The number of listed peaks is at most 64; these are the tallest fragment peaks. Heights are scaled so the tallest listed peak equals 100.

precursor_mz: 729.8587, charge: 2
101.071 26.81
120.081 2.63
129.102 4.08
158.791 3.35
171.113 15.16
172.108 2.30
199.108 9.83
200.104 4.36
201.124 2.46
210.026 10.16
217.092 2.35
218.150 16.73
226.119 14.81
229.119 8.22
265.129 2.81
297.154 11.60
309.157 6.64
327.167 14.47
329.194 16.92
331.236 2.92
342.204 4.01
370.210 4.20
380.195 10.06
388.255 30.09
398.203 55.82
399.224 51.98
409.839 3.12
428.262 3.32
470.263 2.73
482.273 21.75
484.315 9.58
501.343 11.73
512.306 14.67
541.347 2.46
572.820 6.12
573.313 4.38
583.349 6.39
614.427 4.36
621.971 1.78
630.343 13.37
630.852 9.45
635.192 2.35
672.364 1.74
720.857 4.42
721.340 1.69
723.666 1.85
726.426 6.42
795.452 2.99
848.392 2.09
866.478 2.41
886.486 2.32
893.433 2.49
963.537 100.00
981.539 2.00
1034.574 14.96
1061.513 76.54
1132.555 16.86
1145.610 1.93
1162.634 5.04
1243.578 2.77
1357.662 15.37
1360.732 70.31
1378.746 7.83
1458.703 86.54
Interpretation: TPQAPAS(ph)ANLVGPR
Match confidence: 99%
Modified residues: phosphorylation on S7 | Elemental formula: C59H100N19O22P | Mass error: +0.0 ppm | Backbone bonds with an ion: 9 of 13 | From protein: Serine/arginine repetitive matrix protein 2 (SRRM2, Q9UQ35) | Position in protein: 2329-2342 | Taxon: Homo sapiens | Residues the ladder does not order: P5-A6, A8-N9, G12-R14
Peak labels:
101.071 26.81 <Q immonium>
120.081 2.63 <unknown>
129.102 4.08 <unknown>
158.791 3.35 <unknown>
171.113 15.16 <a2>
172.108 2.30 <internal QA-CO>
199.108 9.83 <b2>
200.104 4.36 <internal QA>
201.124 2.46 <unknown>
210.026 10.16 <unknown>
217.092 2.35 <unknown>
218.150 16.73 <unknown>
226.119 14.81 <internal PQ>
229.119 8.22 <unknown>
265.129 2.81 <unknown>
297.154 11.60 <internal PQA>
309.157 6.64 <b3-H2O>
327.167 14.47 <b3>
329.194 16.92 <y3>
331.236 2.92 <unknown>
342.204 4.01 <unknown>
370.210 4.20 <a4>
380.195 10.06 <b4-H2O>
388.255 30.09 <unknown>
398.203 55.82 <b4>
399.224 51.98 <unknown>
409.839 3.12 <unknown>
428.262 3.32 <y4>
470.263 2.73 <unknown>
482.273 21.75 <y10-H3PO4++>
484.315 9.58 <unknown>
501.343 11.73 <unknown>
512.306 14.67 <unknown>
541.347 2.46 <y5>
572.820 6.12 <unknown>
573.313 4.38 <unknown>
583.349 6.39 <unknown>
614.427 4.36 <unknown>
621.971 1.78 <unknown>
630.343 13.37 <y13-H3PO4++>
630.852 9.45 <unknown>
635.192 2.35 <unknown>
672.364 1.74 <unknown>
720.857 4.42 <parent-H2O++>
721.340 1.69 <parent-NH3++>
723.666 1.85 <unknown>
726.426 6.42 <y7>
795.452 2.99 <y8-H3PO4>
848.392 2.09 <unknown>
866.478 2.41 <y9-H3PO4>
886.486 2.32 <unknown>
893.433 2.49 <y8>
963.537 100.00 <y10-H3PO4>
981.539 2.00 <unknown>
1034.574 14.96 <y11-H3PO4>
1061.513 76.54 <y10>
1132.555 16.86 <y11>
1145.610 1.93 <unknown>
1162.634 5.04 <y12-H3PO4>
1243.578 2.77 <y12-NH3>
1357.662 15.37 <y13>
1360.732 70.31 <unknown>
1378.746 7.83 <unknown>
1458.703 86.54 <parent>

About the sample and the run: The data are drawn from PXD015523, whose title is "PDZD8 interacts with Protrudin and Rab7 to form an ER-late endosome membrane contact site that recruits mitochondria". The sample comes from Homo sapiens. The sample: strain: HCT116; material: cells; treatment: DSP crosslinking; extract: immunoprecipitation, on-bead tryptic digest. Proteolysis: trypsin. Tandem mass spectra were obtained on Q Exactive Plus. The software merged each recognised isotope cluster into one peak at charge 1.